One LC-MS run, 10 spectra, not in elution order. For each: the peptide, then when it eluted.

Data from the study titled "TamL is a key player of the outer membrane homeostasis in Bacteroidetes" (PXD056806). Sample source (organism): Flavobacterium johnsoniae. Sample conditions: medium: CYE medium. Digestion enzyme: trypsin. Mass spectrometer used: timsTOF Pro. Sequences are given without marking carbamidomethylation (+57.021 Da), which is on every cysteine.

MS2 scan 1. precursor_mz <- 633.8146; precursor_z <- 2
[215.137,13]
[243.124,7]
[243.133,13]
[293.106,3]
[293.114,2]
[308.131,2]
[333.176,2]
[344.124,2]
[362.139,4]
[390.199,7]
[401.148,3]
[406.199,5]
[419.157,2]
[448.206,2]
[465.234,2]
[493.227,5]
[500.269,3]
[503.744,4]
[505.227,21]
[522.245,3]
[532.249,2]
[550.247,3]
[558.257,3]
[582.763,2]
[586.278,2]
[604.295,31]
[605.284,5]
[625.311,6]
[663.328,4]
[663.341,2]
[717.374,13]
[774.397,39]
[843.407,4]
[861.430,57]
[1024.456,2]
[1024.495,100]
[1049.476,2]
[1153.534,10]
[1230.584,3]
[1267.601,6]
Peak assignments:
mz,ion
333.18,y3
390.20,y4
505.23,y5
604.30,y6
717.37,y7
774.40,y8
861.43,y9
1024.50,y10
1153.53,y11
243.13,b2
406.20,b3
493.23,b4
550.25,b5
663.34,b6
1049.48,b10
586.28,y6-18
843.41,y9-18
503.74,y10-18^2
215.14,a2
465.23,a4
293.11,int EY
Interpretation: LEYSGLVDGDAK [99%]
tR = 44.0 min

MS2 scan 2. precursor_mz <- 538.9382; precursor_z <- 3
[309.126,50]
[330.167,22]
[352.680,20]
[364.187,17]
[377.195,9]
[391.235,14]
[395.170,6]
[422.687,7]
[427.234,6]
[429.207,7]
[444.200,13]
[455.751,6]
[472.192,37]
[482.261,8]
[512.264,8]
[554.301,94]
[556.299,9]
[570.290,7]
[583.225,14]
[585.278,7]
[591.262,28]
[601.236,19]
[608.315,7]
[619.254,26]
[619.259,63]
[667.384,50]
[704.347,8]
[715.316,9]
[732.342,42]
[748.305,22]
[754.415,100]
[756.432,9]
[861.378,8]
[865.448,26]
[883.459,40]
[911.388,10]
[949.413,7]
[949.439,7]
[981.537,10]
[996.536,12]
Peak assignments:
mz,ion
391.24,y3
554.30,y4
667.38,y5
754.42,y6
883.46,y7
996.54,y8
309.13,b3
472.19,b4
619.26,b5
732.34,b6
861.38,b7
865.45,y7-18
715.32,b6-17
422.69,b7-17^2
444.20,a4
591.26,a5
704.35,a6
330.17,int LES
364.19,int SLY
Interpretation: GNHYFLESLYMLK [99%]
tR = 74.3 min

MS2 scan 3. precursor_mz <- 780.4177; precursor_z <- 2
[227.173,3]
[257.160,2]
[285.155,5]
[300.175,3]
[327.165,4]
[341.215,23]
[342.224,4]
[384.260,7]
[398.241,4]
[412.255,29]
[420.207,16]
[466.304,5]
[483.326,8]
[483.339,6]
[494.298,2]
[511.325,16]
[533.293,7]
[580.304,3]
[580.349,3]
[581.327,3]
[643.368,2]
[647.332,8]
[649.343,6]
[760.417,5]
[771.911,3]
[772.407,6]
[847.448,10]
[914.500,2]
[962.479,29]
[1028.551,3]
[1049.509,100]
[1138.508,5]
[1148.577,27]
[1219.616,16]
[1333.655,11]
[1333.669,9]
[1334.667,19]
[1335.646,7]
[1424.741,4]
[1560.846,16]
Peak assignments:
mz,ion
420.21,y4
533.29,y5
647.33,y6
760.42,y7
847.45,y8
962.48,y9
1049.51,y10
1148.58,y11
1219.62,y12
1333.66,y13
227.17,b2
341.22,b3
412.26,b4
511.33,b5
494.30,b5-17
580.35,b6-18
581.33,b6-17
384.26,a4
483.33,a5
771.91,p-17^2
285.16,int NAV
398.24,int INAV
772.41,p-17^2 iso1
Interpretation: IINAVSDSLNIGSEK [99%]
tR = 57.1 min

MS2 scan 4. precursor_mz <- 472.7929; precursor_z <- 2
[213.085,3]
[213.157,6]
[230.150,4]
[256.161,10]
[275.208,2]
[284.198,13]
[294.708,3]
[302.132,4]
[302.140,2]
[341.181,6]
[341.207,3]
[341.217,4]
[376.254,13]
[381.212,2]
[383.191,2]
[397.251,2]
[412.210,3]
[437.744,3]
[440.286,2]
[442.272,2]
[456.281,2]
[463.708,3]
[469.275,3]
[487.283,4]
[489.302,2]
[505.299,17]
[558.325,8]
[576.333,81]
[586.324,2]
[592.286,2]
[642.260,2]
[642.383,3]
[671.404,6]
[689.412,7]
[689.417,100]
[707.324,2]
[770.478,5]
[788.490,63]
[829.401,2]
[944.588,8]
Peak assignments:
mz,ion
275.21,y2
376.25,y3
505.30,y4
576.33,y5
689.42,y6
788.49,y7
256.16,b3
440.29,b5
487.28,y4-18
558.33,y5-18
671.40,y6-18
770.48,y7-18
213.16,int VL
230.15,int TK
284.20,int VLA
302.13,int AET
Interpretation: GVVLAETKK [99%]
tR = 11.8 min

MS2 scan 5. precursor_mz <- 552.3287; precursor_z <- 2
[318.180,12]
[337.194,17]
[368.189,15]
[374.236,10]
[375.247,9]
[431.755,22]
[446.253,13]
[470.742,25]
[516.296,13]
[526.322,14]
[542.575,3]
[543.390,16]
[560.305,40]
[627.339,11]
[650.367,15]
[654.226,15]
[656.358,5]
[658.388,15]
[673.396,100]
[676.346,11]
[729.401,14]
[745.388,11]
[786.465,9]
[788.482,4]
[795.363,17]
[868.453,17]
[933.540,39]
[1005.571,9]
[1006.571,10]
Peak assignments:
mz,ion
374.24,y3
560.31,y5
673.40,y6
337.19,y6^2
786.47,y7
933.54,y8
318.18,b3
656.36,y6-17
Interpretation: VAFLIGEINK [99%]
tR = 68.1 min

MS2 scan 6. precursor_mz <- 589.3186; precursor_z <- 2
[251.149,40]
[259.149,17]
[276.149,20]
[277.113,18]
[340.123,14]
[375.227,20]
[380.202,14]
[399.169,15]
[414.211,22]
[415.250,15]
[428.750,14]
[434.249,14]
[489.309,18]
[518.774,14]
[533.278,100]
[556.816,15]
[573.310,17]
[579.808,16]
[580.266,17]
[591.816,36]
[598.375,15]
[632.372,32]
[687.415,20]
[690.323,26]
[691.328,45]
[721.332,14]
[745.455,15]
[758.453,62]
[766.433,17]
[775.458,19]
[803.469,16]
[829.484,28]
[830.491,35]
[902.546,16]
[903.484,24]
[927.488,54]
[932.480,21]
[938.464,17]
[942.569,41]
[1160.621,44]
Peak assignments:
mz,ion
375.23,y3
927.49,y7
251.15,b2
414.21,b3
690.32,b5
Interpretation: IHYFELVEK [95%]
tR = 51.6 min

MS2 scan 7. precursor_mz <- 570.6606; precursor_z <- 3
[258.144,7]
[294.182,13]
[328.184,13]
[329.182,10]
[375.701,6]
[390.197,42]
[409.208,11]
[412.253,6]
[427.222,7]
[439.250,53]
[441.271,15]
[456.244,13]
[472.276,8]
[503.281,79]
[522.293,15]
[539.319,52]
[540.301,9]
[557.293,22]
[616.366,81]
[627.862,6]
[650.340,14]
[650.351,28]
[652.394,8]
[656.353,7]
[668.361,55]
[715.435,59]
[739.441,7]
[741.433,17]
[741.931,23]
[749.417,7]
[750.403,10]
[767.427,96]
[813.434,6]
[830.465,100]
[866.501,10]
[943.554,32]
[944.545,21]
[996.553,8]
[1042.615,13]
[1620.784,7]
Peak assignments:
mz,ion
390.20,y3
503.28,y4
616.37,y5
715.44,y6
830.47,y7
943.55,y8
472.28,y8^2
1042.62,y9
741.43,y13^2
439.25,b4
540.30,b5
668.36,b6
767.43,b7
258.14,y2-17
813.43,y7-17
522.29,b5-18
650.35,b6-18
749.42,b7-18
750.40,b7-17
328.18,int VLD
329.18,int TQV
441.27,int LDVI
456.24,int QVLD
539.32,int PITQV
741.93,y13^2 iso1
Interpretation: IDPITQVLDVILDQK [99%]
tR = 85.6 min

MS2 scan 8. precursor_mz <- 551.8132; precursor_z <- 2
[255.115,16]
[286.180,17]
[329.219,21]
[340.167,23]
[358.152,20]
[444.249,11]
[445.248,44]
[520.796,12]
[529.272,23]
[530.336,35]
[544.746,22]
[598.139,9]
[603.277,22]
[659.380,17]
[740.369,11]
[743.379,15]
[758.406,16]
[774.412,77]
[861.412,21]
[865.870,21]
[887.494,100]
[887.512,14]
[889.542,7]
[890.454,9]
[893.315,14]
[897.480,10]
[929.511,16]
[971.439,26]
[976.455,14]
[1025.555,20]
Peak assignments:
mz,ion
530.34,y4
659.38,y5
774.41,y6
887.49,y7
329.22,b3
444.25,b4
Interpretation: SKLDEINKR [99%]
tR = 9.4 min

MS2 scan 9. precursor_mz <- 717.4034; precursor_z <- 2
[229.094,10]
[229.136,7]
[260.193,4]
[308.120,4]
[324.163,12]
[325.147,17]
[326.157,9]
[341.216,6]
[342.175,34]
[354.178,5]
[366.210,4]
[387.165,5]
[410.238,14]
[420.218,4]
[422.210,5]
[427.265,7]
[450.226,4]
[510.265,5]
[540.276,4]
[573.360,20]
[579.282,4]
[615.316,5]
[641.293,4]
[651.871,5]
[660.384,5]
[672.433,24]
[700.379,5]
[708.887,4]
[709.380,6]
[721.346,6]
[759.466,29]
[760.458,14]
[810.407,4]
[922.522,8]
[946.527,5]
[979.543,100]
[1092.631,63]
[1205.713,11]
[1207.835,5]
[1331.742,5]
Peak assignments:
mz,ion
260.19,y2
573.36,y5
672.43,y6
759.47,y7
922.52,y8
979.54,y9
1092.63,y10
1205.71,y11
660.38,y12^2
229.09,b2
342.18,b3
651.87,y12-17^2
324.16,b3-18
325.15,b3-17
708.89,p-17^2
341.22,int NLL
Interpretation: NNLLGYSVAEILK [99%]
tR = 77.4 min

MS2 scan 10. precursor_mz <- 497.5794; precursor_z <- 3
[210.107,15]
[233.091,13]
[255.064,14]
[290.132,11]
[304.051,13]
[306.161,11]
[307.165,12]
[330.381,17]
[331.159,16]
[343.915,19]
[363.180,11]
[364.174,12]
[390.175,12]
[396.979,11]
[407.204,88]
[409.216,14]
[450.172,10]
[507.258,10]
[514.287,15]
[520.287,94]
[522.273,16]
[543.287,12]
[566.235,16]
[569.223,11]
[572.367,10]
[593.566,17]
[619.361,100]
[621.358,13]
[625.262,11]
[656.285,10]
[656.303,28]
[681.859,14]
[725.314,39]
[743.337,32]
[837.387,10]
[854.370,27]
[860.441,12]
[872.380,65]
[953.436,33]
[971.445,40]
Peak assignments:
mz,ion
306.16,y2
407.20,y3
520.29,y4
619.36,y5
656.30,b6
743.34,b7
872.38,b8
971.45,b9
409.22,y7-18^2
725.31,b7-18
854.37,b8-18
953.44,b9-18
Interpretation: EARPSDSEVLTMR [99%]
tR = 31.0 min